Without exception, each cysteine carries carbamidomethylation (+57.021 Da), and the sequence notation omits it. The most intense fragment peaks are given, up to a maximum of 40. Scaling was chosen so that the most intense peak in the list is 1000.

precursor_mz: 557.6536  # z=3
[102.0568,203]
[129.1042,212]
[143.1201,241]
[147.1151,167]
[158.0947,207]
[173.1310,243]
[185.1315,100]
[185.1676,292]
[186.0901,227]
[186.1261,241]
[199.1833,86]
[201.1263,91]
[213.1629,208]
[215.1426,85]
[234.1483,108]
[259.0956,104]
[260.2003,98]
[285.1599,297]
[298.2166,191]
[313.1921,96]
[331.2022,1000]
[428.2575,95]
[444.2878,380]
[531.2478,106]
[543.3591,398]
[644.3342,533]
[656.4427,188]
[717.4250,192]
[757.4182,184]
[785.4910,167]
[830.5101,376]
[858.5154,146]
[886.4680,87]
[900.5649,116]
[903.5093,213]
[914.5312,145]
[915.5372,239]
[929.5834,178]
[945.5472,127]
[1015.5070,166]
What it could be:
1) SEKGELIEEIVLPSK	99%
PTMs: none
Chemical formula: C74H127N17O26
Intensity explained: 60%
Bonds covered: 10 of 14
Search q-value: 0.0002
Precursor neutral mass: 1669.939 Da
Stretches of unproven order: S1-E5
Peak assignments: 102.0568 = Imm-E | 129.1042 = y1-H2O | 147.1151 = y1 | 185.1676 = internal IV-CO | 186.1261 = internal KG | 213.1629 = internal IV | 234.1483 = y2 | 259.0956 = internal EE | 313.1921 = y3-H2O | 331.2022 = y3 | 428.2575 = internal KGEL | 444.2878 = y4 | 531.2478 = b5 | 543.3591 = y5 | 644.3342 = b6 | 656.4427 = y6 | 757.4182 = b7 | 785.4910 = y7 | 886.4680 = b8 | 914.5312 = y8 | 1015.5070 = b9
Another precursor seems to contribute: NAVLTLELGGK [z=2] - 186.0901 = b2 | 285.1599 = b3 | 717.4250 = y7 | 830.5101 = y8 | 929.5834 = y9

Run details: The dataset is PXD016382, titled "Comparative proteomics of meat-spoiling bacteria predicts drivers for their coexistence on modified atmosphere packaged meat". Experimental condition: material: bacterial cells; medium: meat simulation medium; time: exponential growth phase. The proteins were cleaved with trypsin. The peptide ions were fragmented by HCD; the mass spectrometer was Q Exactive HF-X.